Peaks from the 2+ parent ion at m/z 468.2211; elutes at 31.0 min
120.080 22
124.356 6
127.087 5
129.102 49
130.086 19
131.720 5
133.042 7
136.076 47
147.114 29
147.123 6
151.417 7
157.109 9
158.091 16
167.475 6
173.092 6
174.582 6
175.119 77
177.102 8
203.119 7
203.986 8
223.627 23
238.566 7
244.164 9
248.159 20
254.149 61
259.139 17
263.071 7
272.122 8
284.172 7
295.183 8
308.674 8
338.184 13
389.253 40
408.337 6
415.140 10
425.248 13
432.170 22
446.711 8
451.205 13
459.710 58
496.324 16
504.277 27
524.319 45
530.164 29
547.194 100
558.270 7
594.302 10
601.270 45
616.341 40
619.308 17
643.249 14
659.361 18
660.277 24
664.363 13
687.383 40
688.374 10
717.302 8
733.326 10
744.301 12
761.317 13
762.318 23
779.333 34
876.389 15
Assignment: RC[+57.0215]DDLTR
Confidence: 99%
Close rivals: none
Chemical formula: C35H62N14O14S; Error: -1.5 ppm; Intensity explained: 44%; Bond coverage: 6 of 6; Protein match: Probable ATP-dependent RNA helicase DDX17 (DDX17, Q92841); Residues whose order the peaks leave open: none
Fragment annotation:
120.080 22 ?
124.356 6 ?
127.087 5 ?
129.102 49 ?
130.086 19 ?
131.720 5 ?
133.042 7 Imm-C(cam)
136.076 47 ?
147.114 29 ?
147.123 6 ?
151.417 7 ?
157.109 9 y1-H2O
158.091 16 y1-NH3
167.475 6 ?
173.092 6 ?
174.582 6 ?
175.119 77 y1
177.102 8 ?
203.119 7 ?
203.986 8 ?
223.627 23 ?
238.566 7 ?
244.164 9 ?
248.159 20 ?
254.149 61 ?
259.139 17 y2-NH3
263.071 7 ?
272.122 8 ?
284.172 7 ?
295.183 8 ?
308.674 8 ?
338.184 13 ?
389.253 40 y3
408.337 6 ?
415.140 10 b3-NH3
425.248 13 ?
432.170 22 b3
446.711 8 ?
451.205 13 ?
459.710 58 precursor-NH3^2
496.324 16 ?
504.277 27 y4
524.319 45 ?
530.164 29 b4-NH3
547.194 100 b4
558.270 7 ?
594.302 10 ?
601.270 45 ?
616.341 40 ?
619.308 17 y5
643.249 14 b5-NH3
659.361 18 ?
660.277 24 b5
664.363 13 ?
687.383 40 ?
688.374 10 ?
717.302 8 ?
733.326 10 a6
744.301 12 b6-NH3
761.317 13 b6
762.318 23 y6-NH3
779.333 34 y6
876.389 15 ?

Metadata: Sample from Homo sapiens. Experimental condition: strain: HEK293T; material: cells; genotype: 3x-FLAG empty vector; treatment: anti-FLAG pull-down; extract: anti-FLAG immunoprecipitation. The peptides result from digestion with trypsin. Acquisition details: instrument Orbitrap Fusion, fragmentation HCD.